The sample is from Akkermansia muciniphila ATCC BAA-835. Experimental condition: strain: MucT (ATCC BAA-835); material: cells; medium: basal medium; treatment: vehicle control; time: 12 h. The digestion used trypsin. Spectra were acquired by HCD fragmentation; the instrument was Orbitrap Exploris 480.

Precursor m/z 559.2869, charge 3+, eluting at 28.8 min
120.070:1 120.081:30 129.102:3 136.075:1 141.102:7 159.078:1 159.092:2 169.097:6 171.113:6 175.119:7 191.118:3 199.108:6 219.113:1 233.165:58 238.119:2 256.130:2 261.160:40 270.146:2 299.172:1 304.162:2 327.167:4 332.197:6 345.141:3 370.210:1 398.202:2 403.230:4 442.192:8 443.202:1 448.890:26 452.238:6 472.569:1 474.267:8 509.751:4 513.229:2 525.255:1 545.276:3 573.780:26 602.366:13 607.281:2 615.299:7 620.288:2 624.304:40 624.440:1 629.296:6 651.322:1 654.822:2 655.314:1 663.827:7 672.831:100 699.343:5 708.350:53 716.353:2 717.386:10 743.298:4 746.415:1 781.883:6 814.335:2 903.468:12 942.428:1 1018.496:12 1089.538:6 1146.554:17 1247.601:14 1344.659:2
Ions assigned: 175.119 [y1 +R], 304.162 [y2 +E], 403.230 [y3 +V], 474.267 [y4 +A], 602.366 [y5 +K], 717.386 [y6 +D], 903.468 [y7 +W], 452.238 [y7^2], 1018.496 [y8 +D], 509.751 [y8^2], 1089.538 [y9 +A], 1146.554 [y10 +G], 573.780 [y10^2], 1247.601 [y11 +T], 624.304 [y11^2], 1344.659 [y12 +P], 672.831 [y12^2], 448.890 [y12^3], 708.350 [y13^2 +A], 472.569 [y13^3], 781.883 [y14^2 +F], 261.160 [b2 +LF], 332.197 [b3 +A], 615.299 [y11-H2O^2], 663.827 [y12-H2O^2], 699.343 [y13-H2O^2], 233.165 [a2], 141.102 [int AP-CO], 159.078 [int TG], 169.097 [int AP], 171.113 [int AV], 191.118 [int FA-CO], 199.108 [int PT], 219.113 [int FA], 238.119 [int PTG-H2O], 256.130 [int PTG], 270.146 [int APT], 327.167 [int APTG], 345.141 [int TGAD], 442.192 [int PTGAD], 120.081 [immonium F], 159.092 [immonium W]
Likeliest peptide: LFAPTGADWDKAVER - 99%
PTMs: none | Calculated monoisotopic mass: 1674.8366 Da | Error: +1.4 ppm | Share of listed intensity explained: 93% | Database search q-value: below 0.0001 | Protein: 3-isopropylmalate dehydratase large subunit (leuC, B2UPW8) | Protein's organism: Akkermansia muciniphila | Precursor neutral mass: 1674.839 Da | Residues the ladder does not order: none